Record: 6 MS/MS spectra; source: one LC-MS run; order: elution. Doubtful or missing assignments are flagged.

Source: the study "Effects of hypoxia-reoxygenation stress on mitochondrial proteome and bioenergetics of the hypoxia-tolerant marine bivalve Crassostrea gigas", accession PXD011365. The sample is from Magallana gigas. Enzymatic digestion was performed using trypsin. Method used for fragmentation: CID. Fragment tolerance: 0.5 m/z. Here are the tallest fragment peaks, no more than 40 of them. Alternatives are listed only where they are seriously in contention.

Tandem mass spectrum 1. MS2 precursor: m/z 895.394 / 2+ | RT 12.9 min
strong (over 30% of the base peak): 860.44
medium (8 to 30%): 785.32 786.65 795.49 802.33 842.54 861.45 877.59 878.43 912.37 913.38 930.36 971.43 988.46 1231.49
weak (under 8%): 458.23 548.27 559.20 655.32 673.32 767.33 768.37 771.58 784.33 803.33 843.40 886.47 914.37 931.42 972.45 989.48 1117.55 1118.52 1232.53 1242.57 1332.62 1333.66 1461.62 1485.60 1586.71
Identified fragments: y6 (771.58); y10 (1231.49); y11 (1332.62); b4 (458.23); b5 (559.20); b13 (1586.71); y12-18 (1461.62); b7-18 (785.32); prec-18^2 (886.47); y10+i (1232.53); y11+i (1333.66)
Leading candidate: NPVFTDEESSWM[Oxidation]FGK, 80%

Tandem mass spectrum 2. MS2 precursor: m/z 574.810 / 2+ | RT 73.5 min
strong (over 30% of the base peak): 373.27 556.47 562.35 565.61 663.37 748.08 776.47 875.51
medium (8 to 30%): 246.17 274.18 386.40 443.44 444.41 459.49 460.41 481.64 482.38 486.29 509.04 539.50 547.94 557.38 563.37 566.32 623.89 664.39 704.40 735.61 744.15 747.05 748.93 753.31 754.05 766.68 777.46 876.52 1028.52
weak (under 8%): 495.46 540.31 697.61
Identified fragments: y6 (562.35); y7 (663.37); y8 (776.47); y9 (875.51); b2 (274.18); b3 (373.27); b4 (486.29); a2 (246.17); prec-18^2 (565.61); y6+i (563.37); y7+i (664.39); y8+i (777.46); y9+i (876.52)
Leading candidate: C[Propionamide]VVLTGFGGPK, 40%

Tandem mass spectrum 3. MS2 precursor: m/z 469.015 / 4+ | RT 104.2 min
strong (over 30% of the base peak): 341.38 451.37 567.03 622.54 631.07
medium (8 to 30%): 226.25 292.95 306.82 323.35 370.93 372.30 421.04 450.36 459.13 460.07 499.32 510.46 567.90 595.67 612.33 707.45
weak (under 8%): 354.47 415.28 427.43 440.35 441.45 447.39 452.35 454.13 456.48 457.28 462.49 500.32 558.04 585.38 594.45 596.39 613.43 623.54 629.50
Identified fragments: y5 (585.38); y9^2 (510.46); y10^2 (567.03); y11^2 (631.07); y11^3 (421.04); b4 (499.32); b5 (612.33); b5^2 (306.82); b6^2 (370.93); b10^2 (595.67); y3-18 (341.38); b4+i (500.32); b5+i (613.43)
Leading candidate: DHVFLQLSHLPPEVLK at M+1, 90%

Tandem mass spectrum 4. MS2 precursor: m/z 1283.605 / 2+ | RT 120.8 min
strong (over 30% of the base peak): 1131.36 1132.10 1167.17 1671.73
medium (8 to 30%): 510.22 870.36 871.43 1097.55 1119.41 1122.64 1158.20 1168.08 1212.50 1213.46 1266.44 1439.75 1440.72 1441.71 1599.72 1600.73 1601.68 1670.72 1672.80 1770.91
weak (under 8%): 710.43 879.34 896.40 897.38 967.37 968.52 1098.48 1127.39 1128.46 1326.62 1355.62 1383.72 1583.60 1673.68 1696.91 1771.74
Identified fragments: y4 (510.22); y6 (710.43); y7 (870.36); y9 (1097.55); y10 (1212.50); y13 (1439.75); y14 (1599.72); y15 (1670.72); y21^2 (1131.36); b9 (896.40); b10 (967.37); b11 (1127.39); b16 (1583.60); b9-17 (879.34); a14 (1326.62); y9+i (1098.48); y10+i (1213.46)
Leading candidate: AYAPSGSYVAC[Carbamidomethyl]GGLDNIC[Carbamidomethyl]SIYSLK, 90%

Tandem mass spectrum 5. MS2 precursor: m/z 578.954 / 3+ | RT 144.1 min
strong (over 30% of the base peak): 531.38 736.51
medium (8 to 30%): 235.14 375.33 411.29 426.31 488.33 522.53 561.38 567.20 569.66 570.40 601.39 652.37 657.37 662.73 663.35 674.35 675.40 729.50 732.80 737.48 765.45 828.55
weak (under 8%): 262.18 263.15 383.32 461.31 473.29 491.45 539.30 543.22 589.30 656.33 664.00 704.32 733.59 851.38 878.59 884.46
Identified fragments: y4 (461.31); y5 (589.30); y6 (704.32); y7 (851.38); y7^2 (426.31); y9^2 (531.38); b5 (561.38); b6 (674.35); b8 (884.46); b5-18 (543.22); b6-18 (656.33); b6-17 (657.37); b6+i (675.40)
Leading candidate: ELFNGIPIFDQN[Deamidated]GNR, 75%; else ELFNGIPIFDQNGN[Deamidated]R, 15%
Localization is not certain.

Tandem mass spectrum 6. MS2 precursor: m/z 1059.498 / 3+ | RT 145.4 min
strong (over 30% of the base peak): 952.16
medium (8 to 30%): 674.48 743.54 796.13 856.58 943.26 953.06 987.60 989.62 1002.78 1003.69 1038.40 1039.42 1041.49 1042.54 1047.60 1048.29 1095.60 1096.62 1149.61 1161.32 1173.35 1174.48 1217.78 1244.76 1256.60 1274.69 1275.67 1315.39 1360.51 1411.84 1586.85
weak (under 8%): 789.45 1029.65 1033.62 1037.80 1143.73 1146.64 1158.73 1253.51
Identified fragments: y6 (674.48); y7 (789.45); y9 (989.62); y10 (1149.61); y14^2 (796.13); y17^2 (952.16); y18^2 (1002.78); y19^2 (1038.40); y20^2 (1095.60); y21^2 (1161.32); y22^2 (1217.78); y23^2 (1253.51); b9 (856.58); b10 (987.60); b13 (1274.69); b16 (1586.85); b13-18 (1256.60); b8 or b15^2 (743.54); b13+i (1275.67)
Leading candidate: MGAEAVLALMDATPNTPAC[Propionamide]VC[Carbamidomethyl]SLDGNQTVR, 35%